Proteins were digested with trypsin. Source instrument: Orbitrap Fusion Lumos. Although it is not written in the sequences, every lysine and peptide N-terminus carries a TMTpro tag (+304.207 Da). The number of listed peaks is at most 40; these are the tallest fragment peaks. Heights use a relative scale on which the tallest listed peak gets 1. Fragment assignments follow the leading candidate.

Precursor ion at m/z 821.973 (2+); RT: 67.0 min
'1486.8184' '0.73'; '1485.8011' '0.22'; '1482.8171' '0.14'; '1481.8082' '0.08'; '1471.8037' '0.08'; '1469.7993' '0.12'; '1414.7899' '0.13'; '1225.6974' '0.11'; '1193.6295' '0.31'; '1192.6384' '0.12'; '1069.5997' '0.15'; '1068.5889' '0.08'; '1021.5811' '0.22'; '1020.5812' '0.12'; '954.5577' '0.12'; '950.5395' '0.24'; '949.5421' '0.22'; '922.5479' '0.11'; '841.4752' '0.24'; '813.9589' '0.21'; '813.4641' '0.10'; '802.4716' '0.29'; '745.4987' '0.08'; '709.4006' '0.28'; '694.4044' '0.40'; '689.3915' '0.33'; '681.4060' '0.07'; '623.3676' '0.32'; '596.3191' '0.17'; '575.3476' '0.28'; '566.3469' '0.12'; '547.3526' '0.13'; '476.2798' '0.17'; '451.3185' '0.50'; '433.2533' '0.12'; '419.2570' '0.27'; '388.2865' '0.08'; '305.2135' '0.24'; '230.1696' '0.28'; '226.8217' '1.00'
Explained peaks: whole tag (305.2135); b1 (419.2570); y1 (451.3185); b2 (476.2798); a3 (547.3526); y2 (566.3469); b3 (575.3476); y3 (623.3676); b4 (689.3915); y4 (694.4044); b5 (802.4716); parent-NH3++ (813.4641); y5 (841.4752); b6 (949.5421); b6 isotope (950.5395); y6 (954.5577); b7 (1020.5812); y7 (1068.5889); b9 (1192.6384)
Peptide call: NGVNLFAGDK (prob. 0.99)
Mods: only the fixed ones; Formula: C61[13C]14H121N15[15N]4O21; Calculated mass: 1641.9336 Da; Share of listed intensity explained: 48%; Cleavages seen: 9 of 9; Neutral mass: 1641.931 Da